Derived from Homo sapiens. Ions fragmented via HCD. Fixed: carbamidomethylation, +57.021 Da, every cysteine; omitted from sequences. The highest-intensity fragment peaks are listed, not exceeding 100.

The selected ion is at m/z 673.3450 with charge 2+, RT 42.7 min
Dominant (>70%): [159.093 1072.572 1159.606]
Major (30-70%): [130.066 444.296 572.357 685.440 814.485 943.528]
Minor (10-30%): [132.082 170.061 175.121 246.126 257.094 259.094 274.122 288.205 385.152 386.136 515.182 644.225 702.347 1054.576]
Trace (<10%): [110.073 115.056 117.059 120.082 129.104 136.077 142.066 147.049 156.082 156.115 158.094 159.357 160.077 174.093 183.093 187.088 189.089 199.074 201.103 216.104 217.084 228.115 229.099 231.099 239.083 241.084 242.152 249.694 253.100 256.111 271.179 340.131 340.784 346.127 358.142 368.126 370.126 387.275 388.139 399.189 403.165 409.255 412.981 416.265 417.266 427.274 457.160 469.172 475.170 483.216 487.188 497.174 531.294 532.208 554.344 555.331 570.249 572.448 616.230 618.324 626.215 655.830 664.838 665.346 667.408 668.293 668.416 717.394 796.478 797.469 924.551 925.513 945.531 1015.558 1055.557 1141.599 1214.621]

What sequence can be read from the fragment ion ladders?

The precursor at m/z 673.3450 with charge 2+ has a neutral mass of 1344.675 Da.

Beginning at water plus a proton (19.018), read the y ions from the C-terminus:
y1 175.121: +156.103 = R
y2 288.205: +113.084 = L/I
y3 387.275: +99.070 = V
y4 444.296: +57.021 = G
y5 572.357: +128.061 = Q
y6 685.440: +113.083 = L/I
y7 814.485: +129.045 = E
y8 943.528: +129.043 = E
y9 1072.572: +129.044 = E
y10 1159.606: +87.034 = S
Subtract the last y ion from the whole peptide (MH+): 186.08 = W

b series, N-terminal residue first, counted from a proton (1.007):
b2 274.122: +273.115 = a gap (could be C(+57.02) + L/I, or S + W, in either order)
b3 403.165: +129.043 = E
b4 532.208: +129.043 = E

It matches WSEEELQGVLR, which is 1344.667 Da by calculation. Telling L from I takes more than these masses.

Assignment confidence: 99%
Annotation: {"y1 +R": 175.121, "y2 +L": 288.205, "y3 +V": 387.275, "y4 +G": 444.296, "y5 +Q": 572.357, "y6 +L": 685.440, "y7 +E": 814.485, "y8 +E": 943.528, "y9 +E": 1072.572, "y10 +S": 1159.606, "b2 +WS": 274.122, "b3 +E": 403.165, "b4 +E": 532.208, "y1-17": 158.094, "y2-17": 271.179, "y4-17": 427.274, "y5-17": 555.331, "y6-17": 668.416, "y7-18": 796.478, "y8-18": 925.513, "y10-18": 1141.599, "b2-18": 256.111, "b3-18": 385.152, "a2": 246.126, "prec-17^2+": 664.838, "int. SE-28": 189.089, "int. SE-18": 199.074, "int. SE": 217.084, "int. EE-28": 231.099, "int. EE-18": 241.084, "int. LQ": 242.152, "int. EE": 259.094, "int. SEE": 346.127, "int. EEE-18": 370.126, "int. EEE": 388.139, "int. SEEE": 475.170, "imm W": 159.093, "prec-17^2+ isotope": 665.346}